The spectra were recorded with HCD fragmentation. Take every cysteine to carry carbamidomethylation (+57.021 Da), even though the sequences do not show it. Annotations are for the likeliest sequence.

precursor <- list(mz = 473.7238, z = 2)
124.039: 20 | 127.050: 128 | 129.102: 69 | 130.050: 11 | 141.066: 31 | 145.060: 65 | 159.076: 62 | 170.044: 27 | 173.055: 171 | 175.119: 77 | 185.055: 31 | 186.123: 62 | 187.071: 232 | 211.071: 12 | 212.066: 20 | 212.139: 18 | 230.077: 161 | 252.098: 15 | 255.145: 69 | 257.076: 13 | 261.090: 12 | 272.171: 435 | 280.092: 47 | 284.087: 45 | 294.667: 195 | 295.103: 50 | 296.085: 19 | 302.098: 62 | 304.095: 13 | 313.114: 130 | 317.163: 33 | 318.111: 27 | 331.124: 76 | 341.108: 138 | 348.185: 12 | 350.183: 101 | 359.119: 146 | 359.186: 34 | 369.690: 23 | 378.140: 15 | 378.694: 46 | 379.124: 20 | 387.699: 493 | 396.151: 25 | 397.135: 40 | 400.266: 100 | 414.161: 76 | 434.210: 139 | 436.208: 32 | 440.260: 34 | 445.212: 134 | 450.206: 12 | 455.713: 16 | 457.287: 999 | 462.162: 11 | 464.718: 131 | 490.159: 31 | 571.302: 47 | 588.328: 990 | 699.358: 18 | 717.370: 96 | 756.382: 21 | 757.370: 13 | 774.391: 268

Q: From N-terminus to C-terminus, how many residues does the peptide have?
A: Number of residues: 9.

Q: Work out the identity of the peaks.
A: 175.119: y1 +R, 272.171: y2 +P, 400.266: y3 +K, 457.287: y4 +G, 588.328: y5 +M, 294.667: y5^2, 717.370: y6 +E, 359.186: y6^2, 774.391: y7 +G, 387.699: y7^2, 445.212: y8^2 +D, 173.055: b2 +GD, 230.077: b3 +G, 359.119: b4 +E, 490.159: b5 +M, 255.145: y2-NH3, 440.260: y4-NH3, 571.302: y5-NH3, 699.358: y6-H2O, 350.183: y6-H2O^2, 756.382: y7-H2O, 757.370: y7-NH3, 378.694: y7-H2O^2, 436.208: y8-H2O^2, 212.066: b3-H2O, 341.108: b4-H2O, 145.060: a2, 331.124: a4, 462.162: a5, 464.718: parent-H2O^2, 159.076: internal GE-CO, 186.123: internal GK, 187.071: internal GE, 261.090: internal EM, 284.087: internal DGE-H2O, 302.098: internal DGE, 317.163: internal MGK, 318.111: internal GEM

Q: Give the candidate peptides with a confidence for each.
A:
1. GDGEMGKPR 99%

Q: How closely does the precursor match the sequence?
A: Calculated m/z: 473.7242; error: -0.8 ppm.

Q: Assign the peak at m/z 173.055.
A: m/z 173.055 is assigned as b2, that is, the first 2 residues (GD), charge 1+.

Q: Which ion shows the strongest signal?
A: m/z 457.287, ion y4, the last 4 residues (GKPR), charge 1+.

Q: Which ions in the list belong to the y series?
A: y1, y2, y3, y4, y5, y6, y7 and y8.